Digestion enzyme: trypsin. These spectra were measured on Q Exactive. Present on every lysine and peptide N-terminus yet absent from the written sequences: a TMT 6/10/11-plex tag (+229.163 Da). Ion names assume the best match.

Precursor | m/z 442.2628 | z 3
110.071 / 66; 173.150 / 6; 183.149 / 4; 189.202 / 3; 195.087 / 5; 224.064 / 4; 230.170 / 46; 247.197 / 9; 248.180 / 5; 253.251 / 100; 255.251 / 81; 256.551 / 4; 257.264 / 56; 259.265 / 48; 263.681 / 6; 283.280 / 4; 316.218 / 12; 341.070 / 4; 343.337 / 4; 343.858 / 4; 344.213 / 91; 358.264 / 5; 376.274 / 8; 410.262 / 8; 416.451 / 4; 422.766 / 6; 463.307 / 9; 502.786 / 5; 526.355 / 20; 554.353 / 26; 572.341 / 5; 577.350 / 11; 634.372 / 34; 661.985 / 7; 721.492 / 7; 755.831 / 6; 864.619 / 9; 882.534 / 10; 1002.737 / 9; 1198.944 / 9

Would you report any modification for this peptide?
No, none to report.

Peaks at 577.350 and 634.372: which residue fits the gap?
Taking the difference yields 57.022, in agreement with glycine (G), residue mass 57.021.

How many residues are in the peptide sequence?
8 amino acid residues.

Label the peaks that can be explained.
110.07 Imm-H; 230.17 cleaved tag; 316.22 a1; 344.21 b1; 358.26 y1-H2O; 376.27 y1; 463.31 y2; 526.36 a3; 554.35 b3; 577.35 y3; 634.37 y4

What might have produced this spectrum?
#1 NPIHGNSK (very high)

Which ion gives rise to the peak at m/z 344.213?
The ion b1 gives the peak at m/z 344.213; it corresponds to the first residue (N), charge 1+.